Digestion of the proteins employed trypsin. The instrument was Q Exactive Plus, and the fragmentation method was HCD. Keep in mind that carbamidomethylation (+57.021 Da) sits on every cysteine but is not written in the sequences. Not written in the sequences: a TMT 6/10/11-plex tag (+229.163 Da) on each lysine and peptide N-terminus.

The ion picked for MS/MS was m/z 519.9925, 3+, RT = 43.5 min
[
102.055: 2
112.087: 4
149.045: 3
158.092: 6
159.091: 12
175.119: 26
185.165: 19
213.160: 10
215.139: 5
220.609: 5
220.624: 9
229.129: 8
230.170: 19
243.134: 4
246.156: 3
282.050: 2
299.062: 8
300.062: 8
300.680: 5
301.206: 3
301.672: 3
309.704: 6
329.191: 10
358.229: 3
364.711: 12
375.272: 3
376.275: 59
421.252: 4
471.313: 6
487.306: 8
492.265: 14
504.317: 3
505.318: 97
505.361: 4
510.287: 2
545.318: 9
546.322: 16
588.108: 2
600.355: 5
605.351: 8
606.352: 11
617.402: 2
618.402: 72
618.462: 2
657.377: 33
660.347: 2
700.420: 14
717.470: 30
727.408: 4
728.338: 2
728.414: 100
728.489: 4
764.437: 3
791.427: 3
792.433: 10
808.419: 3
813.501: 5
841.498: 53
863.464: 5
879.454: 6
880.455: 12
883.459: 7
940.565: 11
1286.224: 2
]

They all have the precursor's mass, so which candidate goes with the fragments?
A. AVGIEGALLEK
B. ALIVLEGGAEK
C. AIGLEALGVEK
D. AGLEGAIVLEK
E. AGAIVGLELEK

Option: D; peptide: AGLEGAIVLEK.

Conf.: 0.99
Identified fragments:
728.414	b6
505.318	y2
618.402	y3
376.275	y1
841.498	b7
657.377	b5
717.470	y4
185.165	int IV-CO
230.170	whole tag
700.420	a6
940.565	b8
213.160	int IV
487.306	y2-H2O
309.704	y3(2+)
471.313	b3
600.355	b4
215.139	int LE-CO
813.501	a7
243.134	int LE
358.229	b2
301.206	b1
102.055	Imm-E